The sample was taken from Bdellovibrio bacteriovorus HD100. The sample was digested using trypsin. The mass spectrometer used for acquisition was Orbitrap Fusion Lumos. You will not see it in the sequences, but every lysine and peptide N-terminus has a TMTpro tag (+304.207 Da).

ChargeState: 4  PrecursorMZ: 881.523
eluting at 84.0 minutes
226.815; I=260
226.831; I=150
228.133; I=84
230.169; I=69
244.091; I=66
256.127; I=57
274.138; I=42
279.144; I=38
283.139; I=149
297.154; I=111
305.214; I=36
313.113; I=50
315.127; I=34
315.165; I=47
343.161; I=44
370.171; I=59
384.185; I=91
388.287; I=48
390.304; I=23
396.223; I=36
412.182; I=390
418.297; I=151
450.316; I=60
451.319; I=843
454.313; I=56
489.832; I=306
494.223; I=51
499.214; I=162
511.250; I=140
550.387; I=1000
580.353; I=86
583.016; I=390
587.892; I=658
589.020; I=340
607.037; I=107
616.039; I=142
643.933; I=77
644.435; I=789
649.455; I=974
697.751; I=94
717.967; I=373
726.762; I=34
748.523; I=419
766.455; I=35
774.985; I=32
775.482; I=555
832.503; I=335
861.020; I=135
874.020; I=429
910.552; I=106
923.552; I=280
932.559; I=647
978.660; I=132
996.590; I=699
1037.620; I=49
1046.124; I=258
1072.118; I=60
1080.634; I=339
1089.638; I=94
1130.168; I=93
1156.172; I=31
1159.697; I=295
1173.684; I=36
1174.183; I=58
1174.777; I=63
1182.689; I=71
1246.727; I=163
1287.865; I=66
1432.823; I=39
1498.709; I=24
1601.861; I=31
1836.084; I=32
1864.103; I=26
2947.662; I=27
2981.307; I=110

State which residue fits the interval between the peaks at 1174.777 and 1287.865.
Peak-to-peak difference 113.088; matches leucine or isoleucine (L/I), residue mass 113.084.

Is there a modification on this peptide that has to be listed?
No.

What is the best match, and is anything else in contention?
IGKAPVIFDNTVQVSVSPANEVVVK
Posterior probability: 0.99
Close rivals: none in contention

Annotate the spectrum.
y1 = 451.319 | y2 = 550.387 | y3 = 649.455 | y4 = 748.523 | y8 = 1159.697 | y8 2+ = 580.353 | y9 = 1246.727 | y11 = 1432.823 | y12 2+ = 766.455 | b1 = 418.297 | b3 2+ = 454.313 | b4 = 978.660 | b4 2+ = 489.832 | b6 = 1174.777 | b6 2+ = 587.892 | b7 = 1287.865 | b7 2+ = 644.435 | b8 2+ = 717.967 | b9 2+ = 775.482 | b10 2+ = 832.503 | b12 = 1864.103 | b12 2+ = 932.559 | b13 2+ = 996.590 | b14 2+ = 1046.124 | b15 2+ = 1089.638 | b17 2+ = 1182.689 | b11-H2O 2+ = 874.020 | b12-H2O 2+ = 923.552 | b14-NH3 2+ = 1037.620 | b15-H2O 2+ = 1080.634 | b16-H2O 2+ = 1130.168 | b17-H2O 2+ = 1173.684 | b17-NH3 2+ = 1174.183 | a1 = 390.304 | int(VQ) = 228.133 | int(NE) = 244.091 | int(SPA) = 256.127 | int(SVS) = 274.138 | int(PAN) = 283.139 | int(NTV-H2O) = 297.154 | int(ANE) = 315.127 | int(NTV) = 315.165 | int(NEV) = 343.161 | int(SPAN) = 370.171 | int(PANE) = 412.182 | int(PANEV) = 511.250 | tag ion = 305.214

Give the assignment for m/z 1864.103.
The ion b12 accounts for m/z 1864.103: the first 12 residues (IGKAPVIFDNTV), charge 1+.

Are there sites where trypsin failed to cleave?
1; cleavage was missed after K3.

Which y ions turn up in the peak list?
y1, y2, y3, y4, y8, y9, y11 and y12.